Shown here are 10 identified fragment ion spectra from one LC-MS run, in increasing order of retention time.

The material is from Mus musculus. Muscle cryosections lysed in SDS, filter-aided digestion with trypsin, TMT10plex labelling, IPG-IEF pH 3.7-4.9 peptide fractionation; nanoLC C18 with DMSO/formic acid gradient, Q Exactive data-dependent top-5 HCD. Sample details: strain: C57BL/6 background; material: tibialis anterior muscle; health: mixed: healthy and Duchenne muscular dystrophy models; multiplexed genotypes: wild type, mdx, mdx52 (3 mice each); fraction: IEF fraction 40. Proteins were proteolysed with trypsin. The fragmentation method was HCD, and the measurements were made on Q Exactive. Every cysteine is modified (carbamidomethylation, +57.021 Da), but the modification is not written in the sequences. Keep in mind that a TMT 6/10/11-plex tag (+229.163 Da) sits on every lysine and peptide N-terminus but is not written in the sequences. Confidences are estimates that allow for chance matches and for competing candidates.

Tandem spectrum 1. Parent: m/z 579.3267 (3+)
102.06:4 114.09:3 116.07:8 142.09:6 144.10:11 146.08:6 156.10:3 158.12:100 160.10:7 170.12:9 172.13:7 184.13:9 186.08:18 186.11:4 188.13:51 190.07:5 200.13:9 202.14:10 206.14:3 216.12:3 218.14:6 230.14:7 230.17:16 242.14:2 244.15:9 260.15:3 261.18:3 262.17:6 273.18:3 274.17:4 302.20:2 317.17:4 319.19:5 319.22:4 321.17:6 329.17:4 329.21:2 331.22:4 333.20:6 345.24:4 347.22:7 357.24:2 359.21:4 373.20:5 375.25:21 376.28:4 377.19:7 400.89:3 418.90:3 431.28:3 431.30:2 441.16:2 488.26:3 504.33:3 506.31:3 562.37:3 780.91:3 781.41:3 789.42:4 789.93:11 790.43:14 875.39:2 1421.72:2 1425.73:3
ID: EEEEEKQK
Probability correct: 90%
Alternatives: none in contention
Monoisotopic mass: 1734.9608 Da | Backbone bonds with an ion: 5 of 7 | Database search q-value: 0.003
Interpreted peaks: tag ion = 230.17; y2-NH3^2 = 244.15; Imm-E = 102.06; b1 = 359.21; y1 = 376.28; a1 = 331.22; b2 = 488.26; y2 = 504.33; y3^2 = 431.30; b5 = 875.39

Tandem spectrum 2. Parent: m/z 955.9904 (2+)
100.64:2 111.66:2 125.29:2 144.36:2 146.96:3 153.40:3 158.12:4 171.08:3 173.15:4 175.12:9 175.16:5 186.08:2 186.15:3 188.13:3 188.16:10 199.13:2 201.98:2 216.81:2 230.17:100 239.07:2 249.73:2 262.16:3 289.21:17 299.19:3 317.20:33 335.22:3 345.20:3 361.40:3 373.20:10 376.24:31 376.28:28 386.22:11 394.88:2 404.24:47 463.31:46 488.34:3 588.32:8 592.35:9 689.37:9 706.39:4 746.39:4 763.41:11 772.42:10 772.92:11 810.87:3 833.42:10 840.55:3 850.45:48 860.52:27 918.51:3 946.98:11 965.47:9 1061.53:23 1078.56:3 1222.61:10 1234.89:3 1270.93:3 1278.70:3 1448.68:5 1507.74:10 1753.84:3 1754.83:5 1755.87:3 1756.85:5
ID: SSPSTGSLDSGNESK
Probability correct: 99%
Alternatives: none in contention
Monoisotopic mass: 1909.9635 Da | Backbone bonds with an ion: 13 of 14 | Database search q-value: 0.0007
Interpreted peaks: tag ion = 230.17; y6 = 850.45; b2 = 404.24; y2 = 463.31; b1 = 317.20; a2 = 376.24; y1 = 376.28; b9 = 1061.53; a1 = 289.21; b2-H2O = 386.22; y5 = 763.41; parent-H2O^2 = 946.98; y10 = 1222.61; y13 = 1507.74; b7 = 833.42; y7 = 965.47; b5 = 689.37; y3 = 592.35; b4 = 588.32; b13 = 1448.68; b6 = 746.39; y4 = 706.39; y8 = 1078.56

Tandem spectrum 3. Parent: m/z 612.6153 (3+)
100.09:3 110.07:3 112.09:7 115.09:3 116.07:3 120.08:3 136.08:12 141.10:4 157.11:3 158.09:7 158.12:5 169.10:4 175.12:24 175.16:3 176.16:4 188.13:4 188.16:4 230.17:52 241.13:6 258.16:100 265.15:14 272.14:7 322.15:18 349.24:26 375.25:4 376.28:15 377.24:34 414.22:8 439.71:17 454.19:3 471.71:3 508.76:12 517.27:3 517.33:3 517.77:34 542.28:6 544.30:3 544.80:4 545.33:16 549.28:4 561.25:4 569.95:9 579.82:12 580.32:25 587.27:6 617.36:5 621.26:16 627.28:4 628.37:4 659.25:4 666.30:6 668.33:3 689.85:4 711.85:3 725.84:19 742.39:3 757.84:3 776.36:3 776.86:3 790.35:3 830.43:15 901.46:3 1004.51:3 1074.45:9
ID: FPAM[+15.9949]SDAYDRDM[+15.9949]R
Probability correct: 90%
Alternatives: none in contention
Monoisotopic mass: 1834.8181 Da | Backbone bonds with an ion: 5 of 12 | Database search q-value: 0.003
Interpreted peaks: y2-CH4SO = 258.16; tag ion = 230.17; b1 = 377.24; a1 = 349.24; y1 = 175.12; y2 = 322.15; y7-CH4SO^2 = 439.71; b3 = 545.33; b6-CH4SO = 830.43; Imm-Y = 136.08; Imm-R-NH3 = 112.09; y1-NH3 = 158.09; b4-CH4SO = 628.37; b11^2 = 757.84; y7^2 = 471.71; Imm-F = 120.08; a3 = 517.33; y1-H2O = 157.11; b7-CH4SO = 901.46

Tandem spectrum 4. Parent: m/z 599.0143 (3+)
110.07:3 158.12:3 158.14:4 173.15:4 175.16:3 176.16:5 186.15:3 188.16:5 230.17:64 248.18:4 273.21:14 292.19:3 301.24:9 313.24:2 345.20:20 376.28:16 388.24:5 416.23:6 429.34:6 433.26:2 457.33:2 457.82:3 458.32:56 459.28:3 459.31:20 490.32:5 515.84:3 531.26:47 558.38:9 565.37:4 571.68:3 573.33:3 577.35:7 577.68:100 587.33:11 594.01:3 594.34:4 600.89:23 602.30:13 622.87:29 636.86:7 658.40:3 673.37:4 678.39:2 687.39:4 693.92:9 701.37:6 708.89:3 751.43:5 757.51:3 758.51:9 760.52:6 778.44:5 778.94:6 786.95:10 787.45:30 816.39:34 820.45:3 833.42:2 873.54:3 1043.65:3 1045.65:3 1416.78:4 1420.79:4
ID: DADAVDKVM[+15.9949]K
Probability correct: 99%
Alternatives: none in contention
Monoisotopic mass: 1794.0166 Da | Backbone bonds with an ion: 9 of 9 | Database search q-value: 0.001
Interpreted peaks: parent-CH4SO^3 = 577.68; tag ion = 230.17; y4-CH4SO^2 = 458.32; b3 = 531.26; b6 = 816.39; b1 = 345.20; y2-CH4SO = 459.31; y1 = 376.28; b4 = 602.30; b7^2 = 587.33; y3-CH4SO = 558.38; b8^2 = 636.86; b5 = 701.37; b2 = 416.23; a2 = 388.24; y4^2 = 490.32; a5 = 673.37

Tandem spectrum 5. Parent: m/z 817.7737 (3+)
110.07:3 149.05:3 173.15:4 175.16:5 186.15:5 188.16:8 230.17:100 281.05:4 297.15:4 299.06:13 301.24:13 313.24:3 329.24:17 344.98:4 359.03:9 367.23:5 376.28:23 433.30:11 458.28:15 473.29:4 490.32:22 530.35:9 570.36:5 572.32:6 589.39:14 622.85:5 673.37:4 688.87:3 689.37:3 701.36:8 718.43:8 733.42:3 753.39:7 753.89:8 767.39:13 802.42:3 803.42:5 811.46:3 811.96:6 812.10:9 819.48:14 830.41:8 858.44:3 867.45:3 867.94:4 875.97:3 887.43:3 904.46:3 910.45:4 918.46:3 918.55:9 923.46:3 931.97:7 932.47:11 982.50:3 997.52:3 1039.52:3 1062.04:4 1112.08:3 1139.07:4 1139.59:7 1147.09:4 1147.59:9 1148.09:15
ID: VENEEGKCEVTEVNK
Probability correct: 99%
Alternatives: none in contention
Monoisotopic mass: 2450.2931 Da | Backbone bonds with an ion: 13 of 14 | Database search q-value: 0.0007
Interpreted peaks: tag ion = 230.17; y1 = 376.28; y2 = 490.32; b1 = 329.24; b2 = 458.28; y5 = 819.48; y3 = 589.39; b9^2 = 767.39; a1 = 301.24; b12^2 isotope = 932.47; y6 = 918.55; parent-NH3^3 = 812.10; b4 = 701.36; b5 = 830.41; y4 = 718.43; b12^2 = 931.97; b3 = 572.32; b7^2 = 622.85; b11^2 isotope = 867.94; a4 = 673.37; y2-NH3 = 473.29; y14^2 = 1062.04; y13^2 = 997.52; y10^2 = 811.46; b6 = 887.43; b11^2 = 867.45; y11^2 = 875.97; a5 = 802.42; b11-H2O^2 = 858.44

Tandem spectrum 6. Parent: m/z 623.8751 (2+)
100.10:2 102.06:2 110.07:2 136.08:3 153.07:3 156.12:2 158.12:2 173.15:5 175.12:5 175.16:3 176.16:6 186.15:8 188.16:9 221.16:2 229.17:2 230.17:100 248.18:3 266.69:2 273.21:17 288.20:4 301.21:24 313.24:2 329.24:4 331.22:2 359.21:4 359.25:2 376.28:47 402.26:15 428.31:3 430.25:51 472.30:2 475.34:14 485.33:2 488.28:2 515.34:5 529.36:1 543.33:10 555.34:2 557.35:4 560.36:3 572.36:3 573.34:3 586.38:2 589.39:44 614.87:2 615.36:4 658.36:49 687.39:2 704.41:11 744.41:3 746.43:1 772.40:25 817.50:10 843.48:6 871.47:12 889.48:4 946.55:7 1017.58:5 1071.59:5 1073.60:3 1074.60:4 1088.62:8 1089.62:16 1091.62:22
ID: AEIDNVK
Probability correct: 99%
Alternatives: none in contention
Monoisotopic mass: 1245.7334 Da | Backbone bonds with an ion: 6 of 6 | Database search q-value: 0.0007
Interpreted peaks: tag ion = 230.17; b2 = 430.25; b4 = 658.36; y1 = 376.28; y3 = 589.39; b5 = 772.40; b1 = 301.21; a1 = 273.21; a2 = 402.26; y2 = 475.34; b6 = 871.47; y4 = 704.41; b3 = 543.33; y5 = 817.50; y6 = 946.55; a6 = 843.48; a3 = 515.34; parent-NH3^2 = 615.36; y3-NH3 = 572.36; a5 = 744.41; parent-H2O^2 = 614.87; Imm-E = 102.06; y1-NH3 = 359.25; y4-NH3 = 687.39

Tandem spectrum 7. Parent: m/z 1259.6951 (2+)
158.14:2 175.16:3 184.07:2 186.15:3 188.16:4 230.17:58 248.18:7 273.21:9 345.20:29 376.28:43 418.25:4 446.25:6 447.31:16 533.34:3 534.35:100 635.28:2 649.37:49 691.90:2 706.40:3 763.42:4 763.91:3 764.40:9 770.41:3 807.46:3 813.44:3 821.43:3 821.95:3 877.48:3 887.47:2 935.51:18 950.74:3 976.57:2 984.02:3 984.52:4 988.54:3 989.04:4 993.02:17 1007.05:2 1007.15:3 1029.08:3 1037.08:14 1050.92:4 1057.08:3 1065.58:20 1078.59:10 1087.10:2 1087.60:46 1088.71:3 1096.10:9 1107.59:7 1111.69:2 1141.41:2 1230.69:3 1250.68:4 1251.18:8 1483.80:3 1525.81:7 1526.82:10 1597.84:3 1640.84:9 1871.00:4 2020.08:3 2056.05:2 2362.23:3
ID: DTPPKREEMVLDDSAK
Probability correct: 99%
Alternatives: none in contention
Monoisotopic mass: 2517.3717 Da | Backbone bonds with an ion: 10 of 15 | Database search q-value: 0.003
Interpreted peaks: y3 = 534.35; tag ion = 230.17; y4 = 649.37; y15^2 = 1087.60; y1 = 376.28; b1 = 345.20; b12^2 = 935.51; b13^2 = 993.02; y2 = 447.31; y14^2 = 1037.08; b9-NH3 isotope = 1526.82; y15-H2O^2 = 1078.59; y5 = 764.40; parent-NH3^2 = 1251.18; b9-NH3 = 1525.81; y8 = 1107.59; b2 = 446.25; y13^2 isotope = 989.04; a2 = 418.25; b9-NH3^2 = 763.42; parent-H2O^2 = 1250.68; b13-NH3^2 = 984.52; y6 = 877.48; b8^2 = 706.40; y13^2 = 988.54; b13-H2O^2 = 984.02

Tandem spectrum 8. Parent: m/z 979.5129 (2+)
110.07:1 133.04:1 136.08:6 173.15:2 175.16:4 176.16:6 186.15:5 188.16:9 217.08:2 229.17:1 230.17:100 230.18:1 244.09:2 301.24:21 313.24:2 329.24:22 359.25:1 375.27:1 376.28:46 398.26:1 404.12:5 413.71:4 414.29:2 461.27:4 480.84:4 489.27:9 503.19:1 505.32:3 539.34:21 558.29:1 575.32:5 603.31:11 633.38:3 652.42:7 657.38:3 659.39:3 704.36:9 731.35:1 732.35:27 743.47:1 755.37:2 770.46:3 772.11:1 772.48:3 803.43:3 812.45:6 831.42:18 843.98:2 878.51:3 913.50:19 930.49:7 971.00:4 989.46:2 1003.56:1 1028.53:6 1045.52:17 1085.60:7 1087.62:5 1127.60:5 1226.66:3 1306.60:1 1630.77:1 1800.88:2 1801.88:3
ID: VCNEVVDTCLYK
Probability correct: 99%
Alternatives: none in contention
Monoisotopic mass: 1957.0055 Da | Backbone bonds with an ion: 11 of 11 | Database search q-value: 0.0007
Interpreted peaks: tag ion = 230.17; y1 = 376.28; b4 = 732.35; b1 = 329.24; y2 = 539.34; a1 = 301.24; y5 = 913.50; b5 = 831.42; b7 = 1045.52; b3 = 603.31; b2 = 489.27; a4 = 704.36; b6 = 930.49; y3 = 652.42; Imm-Y = 136.08; y6 = 1028.53; y4 = 812.45; a3 = 575.32; internal-CNE = 404.12; y7 = 1127.60; a2 = 461.27; parent-NH3^2 = 971.00; a5 = 803.43; y8 = 1226.66; internal-NE = 244.09; internal-DT = 217.08; b9 = 1306.60; Imm-C(cam) = 133.04; internal-CNEV = 503.19; y1-NH3 = 359.25

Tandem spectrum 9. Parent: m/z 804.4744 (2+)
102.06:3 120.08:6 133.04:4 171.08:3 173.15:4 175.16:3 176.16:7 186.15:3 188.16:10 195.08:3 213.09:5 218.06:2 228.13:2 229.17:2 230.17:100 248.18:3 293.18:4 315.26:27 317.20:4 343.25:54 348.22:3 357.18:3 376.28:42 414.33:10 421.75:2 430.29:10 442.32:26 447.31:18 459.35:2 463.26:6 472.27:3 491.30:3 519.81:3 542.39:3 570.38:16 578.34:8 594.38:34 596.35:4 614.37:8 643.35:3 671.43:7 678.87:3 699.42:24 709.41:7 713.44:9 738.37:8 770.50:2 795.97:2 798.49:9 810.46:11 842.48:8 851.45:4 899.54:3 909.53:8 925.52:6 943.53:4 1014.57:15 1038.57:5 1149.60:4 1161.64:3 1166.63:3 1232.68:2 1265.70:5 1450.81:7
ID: LVQEVTDFAK
Probability correct: 99%
Alternatives: none in contention
Monoisotopic mass: 1606.9336 Da | Backbone bonds with an ion: 9 of 9 | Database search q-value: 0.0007
Interpreted peaks: tag ion = 230.17; b1 = 343.25; y1 = 376.28; y3 = 594.38; a1 = 315.26; b2 = 442.32; b4 = 699.42; y2 = 447.31; b3 = 570.38; b7 = 1014.57; y5 = 810.46; y2-NH3 = 430.29; a2 = 414.33; b5 = 798.49; y6 = 909.53; a4 = 671.43; y4 = 709.41; Imm-F = 120.08; y7 = 1038.57; y9 = 1265.70; y8-NH3 = 1149.60; a3 = 542.39; b8 = 1161.64; internal-VQE = 357.18; y8 = 1166.63; b6 = 899.54; Imm-E = 102.06; parent-NH3^2 = 795.97; b9 = 1232.68; a5 = 770.50; internal-VQ = 228.13

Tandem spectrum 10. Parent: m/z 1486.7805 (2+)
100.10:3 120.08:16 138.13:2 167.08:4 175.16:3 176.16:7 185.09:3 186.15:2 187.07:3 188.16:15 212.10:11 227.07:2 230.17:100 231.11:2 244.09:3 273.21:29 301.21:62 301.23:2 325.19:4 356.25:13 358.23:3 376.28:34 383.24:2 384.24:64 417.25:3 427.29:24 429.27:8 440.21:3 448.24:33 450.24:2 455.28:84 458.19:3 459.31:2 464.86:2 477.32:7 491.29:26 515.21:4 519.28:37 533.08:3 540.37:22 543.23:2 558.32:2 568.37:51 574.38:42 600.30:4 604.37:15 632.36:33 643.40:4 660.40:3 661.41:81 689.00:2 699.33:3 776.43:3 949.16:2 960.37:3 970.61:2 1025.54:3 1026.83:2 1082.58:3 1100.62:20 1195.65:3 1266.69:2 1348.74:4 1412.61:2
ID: AM[+15.9949]ALPSSGEGLAFFTFPNIDSPTK
Probability correct: 90%
Alternatives: none in contention
Monoisotopic mass: 2971.5407 Da | Backbone bonds with an ion: 11 of 23 | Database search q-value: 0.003
Interpreted peaks: tag ion = 230.17; b3-CH4SO = 455.28; y4 = 661.41; b2-CH4SO = 384.24; b1 = 301.21; b4-CH4SO = 568.37; y3 = 574.38; b3 = 519.28; y1 = 376.28; b2 = 448.24; b4 = 632.36; a1 = 273.21; a3 = 491.29; y8 = 1100.62; Imm-F = 120.08; a4 = 604.37; internal-PN = 212.10; y2 = 477.32; internal-PSSGEG = 515.21; y4-H2O = 643.40; internal-PS-H2O = 167.08; internal-PNI = 325.19; y10 = 1348.74; internal-PNID = 440.21; internal-PSSGE = 458.19; y5 = 776.43; internal-PS = 185.09; internal-GE = 187.07; b11-CH4SO = 1195.65; internal-GEG = 244.09; b12-CH4SO = 1266.69; y2-H2O = 459.31